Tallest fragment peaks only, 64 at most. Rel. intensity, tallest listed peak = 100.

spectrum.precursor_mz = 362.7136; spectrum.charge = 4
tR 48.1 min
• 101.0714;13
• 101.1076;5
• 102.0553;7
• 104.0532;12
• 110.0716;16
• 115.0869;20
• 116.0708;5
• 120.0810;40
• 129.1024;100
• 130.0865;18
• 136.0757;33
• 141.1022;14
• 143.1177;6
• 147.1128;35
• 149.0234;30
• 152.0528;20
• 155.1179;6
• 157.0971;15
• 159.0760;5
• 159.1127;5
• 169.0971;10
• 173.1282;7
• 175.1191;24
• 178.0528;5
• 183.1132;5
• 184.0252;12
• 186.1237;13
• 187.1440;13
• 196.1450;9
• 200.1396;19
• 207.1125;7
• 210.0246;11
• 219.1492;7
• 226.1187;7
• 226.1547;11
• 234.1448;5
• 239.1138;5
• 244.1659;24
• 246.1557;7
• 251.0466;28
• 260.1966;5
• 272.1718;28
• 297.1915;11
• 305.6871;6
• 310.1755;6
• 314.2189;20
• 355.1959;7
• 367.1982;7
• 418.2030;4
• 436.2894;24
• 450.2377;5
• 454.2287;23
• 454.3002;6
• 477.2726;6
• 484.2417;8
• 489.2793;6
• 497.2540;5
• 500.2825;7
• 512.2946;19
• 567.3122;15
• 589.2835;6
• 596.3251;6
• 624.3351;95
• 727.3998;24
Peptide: KAPQPAKPKEEPK (high, 99%)
Mods: none
Elemental formula: C65H110N18O19
Matched intensity: 31%
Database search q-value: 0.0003
Order not fixed by the main ion series: K1-A2, P5-K7, P8-E11
Ion assignments:
- 129.1024: y1-H2O
- 147.1128: y1
- 244.1659: y2
- 727.3998: y6
- 512.2946: y9²⁺
- 200.1396: b2
- 130.0865: y1-NH3
- 101.0714: imm. Q
- 297.1915: b3
- 226.1547: y2-H2O
- 484.2417: y4-H2O
- 102.0553: imm. E
- 355.1959: y3-H2O
- 183.1132: b2-NH3
- 101.1076: a1

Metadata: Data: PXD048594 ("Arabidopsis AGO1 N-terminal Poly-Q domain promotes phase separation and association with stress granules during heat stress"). The sample was obtained from Arabidopsis thaliana. Sample conditions: material: seedlings, GFP immunoprecipitate. Proteins were cut into peptides with trypsin. Mass spectrometer: Q Exactive Plus.